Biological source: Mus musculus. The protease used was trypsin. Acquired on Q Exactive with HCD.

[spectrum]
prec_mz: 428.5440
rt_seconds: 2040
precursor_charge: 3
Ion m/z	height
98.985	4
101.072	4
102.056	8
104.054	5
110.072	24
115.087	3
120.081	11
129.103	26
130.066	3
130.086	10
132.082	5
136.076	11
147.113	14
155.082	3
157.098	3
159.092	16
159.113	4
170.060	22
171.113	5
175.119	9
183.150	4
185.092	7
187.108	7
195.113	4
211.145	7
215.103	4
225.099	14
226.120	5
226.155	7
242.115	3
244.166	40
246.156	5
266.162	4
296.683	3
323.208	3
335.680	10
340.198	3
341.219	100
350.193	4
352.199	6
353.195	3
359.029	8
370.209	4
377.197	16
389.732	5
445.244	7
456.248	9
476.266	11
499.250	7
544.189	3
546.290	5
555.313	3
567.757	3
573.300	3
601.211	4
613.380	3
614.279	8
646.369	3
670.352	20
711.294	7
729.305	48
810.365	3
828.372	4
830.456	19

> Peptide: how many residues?
12 residues in total.

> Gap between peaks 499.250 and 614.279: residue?
A residue mass of 115.027, that of aspartate (D), matches the observed gap of 115.029.

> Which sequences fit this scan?
* KGPSEDDVDPPK (99%)

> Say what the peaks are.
{"imm(E)": 102.056, "y(1)-H2O": 129.103, "y(1)-NH3": 130.086, "y(1)": 147.113, "GP internal": 155.082, "PS-CO internal": 157.098, "y(3)²⁺": 171.113, "PS internal": 185.092, "PP internal": 195.113, "DV internal": 215.103, "y(2)-H2O": 226.155, "GPS internal": 242.115, "y(2)": 244.166, "y(3)-H2O": 323.208, "y(3)": 341.219, "b(4)-H2O": 352.199, "b(4)": 370.209, "y(4)": 456.248, "b(5)": 499.250, "PSEDD internal": 544.189, "y(5)": 555.313, "b(6)": 614.279, "b(7)-H2O": 711.294, "b(7)": 729.305, "b(8)-H2O": 810.365, "b(8)": 828.372}
Apparently also in the isolation window: VSHKPSGLVMAR/3 at m/z 427.91, with y(1) 175.119, b(2) 187.108, y(2) 246.156, y(3) 377.197, y(4) 476.266, y(6) 646.369, y(8) 830.456